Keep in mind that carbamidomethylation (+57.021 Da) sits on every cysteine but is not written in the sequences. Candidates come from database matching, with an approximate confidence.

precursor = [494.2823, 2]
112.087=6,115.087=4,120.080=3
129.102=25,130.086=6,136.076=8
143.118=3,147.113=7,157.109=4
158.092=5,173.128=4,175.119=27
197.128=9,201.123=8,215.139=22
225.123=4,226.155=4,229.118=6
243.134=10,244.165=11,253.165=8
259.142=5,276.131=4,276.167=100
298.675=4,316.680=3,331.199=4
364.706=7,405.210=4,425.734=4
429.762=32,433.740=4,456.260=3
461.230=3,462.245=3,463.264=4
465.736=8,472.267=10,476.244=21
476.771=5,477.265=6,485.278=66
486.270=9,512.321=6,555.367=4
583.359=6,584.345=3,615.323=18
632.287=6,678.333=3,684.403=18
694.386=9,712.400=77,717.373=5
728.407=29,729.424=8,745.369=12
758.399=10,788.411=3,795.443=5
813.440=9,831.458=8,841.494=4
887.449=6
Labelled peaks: imm. R-NH3 (112.087) | y1-H2O (157.109) | y1-NH3 (158.092) | y1 (175.119) | a2 (215.139) | b2-H2O (225.123) | b2 (243.134) | y2-NH3 (259.142) | y2 (276.167) | y5^2+ (316.680) | y6-NH3^2+ (364.706) | y3 (405.210) | y7^2+ (429.762) | y4 (476.244) | p-H2O^2+ (485.278) | b4 (512.321) | b5 (583.359) | y5-NH3 (615.323) | a6 (684.403) | b6-H2O (694.386) | b6 (712.400) | y6-NH3 (728.407) | b7-H2O (795.443) | b7 (813.440) | y7-NH3 (841.494)
Candidate: ELLRAETR, high, 99%
PTMs: none
Calculated monoisotopic mass: 986.5509 Da
Intensity explained: 67%
Cleavages seen: 7 of 7
Neutral mass: 986.550 Da
Order taken from the database: none

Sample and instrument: The sample: run type: standard. Dissociation method: HCD. Sample: chemically synthesised peptides.